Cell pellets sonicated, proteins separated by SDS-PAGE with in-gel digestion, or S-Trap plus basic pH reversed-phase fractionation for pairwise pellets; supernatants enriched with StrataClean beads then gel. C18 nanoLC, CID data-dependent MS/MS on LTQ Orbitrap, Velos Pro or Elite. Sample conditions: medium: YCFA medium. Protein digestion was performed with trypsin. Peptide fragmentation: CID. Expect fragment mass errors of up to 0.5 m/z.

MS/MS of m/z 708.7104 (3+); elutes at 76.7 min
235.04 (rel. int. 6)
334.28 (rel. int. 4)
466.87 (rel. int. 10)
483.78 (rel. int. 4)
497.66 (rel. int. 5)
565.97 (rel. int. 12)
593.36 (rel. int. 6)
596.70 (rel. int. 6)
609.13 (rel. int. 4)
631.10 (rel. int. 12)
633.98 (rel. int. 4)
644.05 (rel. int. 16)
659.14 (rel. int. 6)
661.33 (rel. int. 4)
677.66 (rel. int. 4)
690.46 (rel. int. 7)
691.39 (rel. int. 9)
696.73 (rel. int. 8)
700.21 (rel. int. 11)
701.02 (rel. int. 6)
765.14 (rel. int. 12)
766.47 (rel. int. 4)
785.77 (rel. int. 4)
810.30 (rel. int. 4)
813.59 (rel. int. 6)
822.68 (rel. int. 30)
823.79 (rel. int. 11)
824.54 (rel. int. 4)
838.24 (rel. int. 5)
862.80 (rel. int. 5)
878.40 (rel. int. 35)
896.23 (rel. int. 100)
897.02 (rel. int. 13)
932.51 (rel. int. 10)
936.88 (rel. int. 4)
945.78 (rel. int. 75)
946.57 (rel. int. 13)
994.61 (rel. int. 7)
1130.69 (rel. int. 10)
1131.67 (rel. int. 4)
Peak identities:
* 593.36 = y5
* 932.51 = y8 +PEL
* 466.87 = y8 2+
* 1130.69 = y10 +PT
* 565.97 = y10 2+
* 644.05 = y11 2+ +R
* 700.21 = y12 2+ +L
* 765.14 = y13 2+ +E
* 822.68 = y14 2+ +D
* 896.23 = y15 2+ +F
* 945.78 = y16 2+ +V
* 631.10 = y16 3+
* 235.04 = b2 +AY
* 334.28 = b3 +V
* 838.24 = b7
* 994.61 = b8 +R
* 766.47 = b13 2+
* 691.39 = y12-H2O 2+
* 813.59 = y14-H2O 2+
* 1131.67 = y10 isotope
Match: AYVFDELRPTPELSFALR (firm, 99%)
PTMs: none | Precursor error: +2.0 ppm | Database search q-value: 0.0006 | From protein: Phosphoglucomutase (SAMN02745229_04039, A0A1M6G7G0) | Precursor neutral mass: 2123.109 Da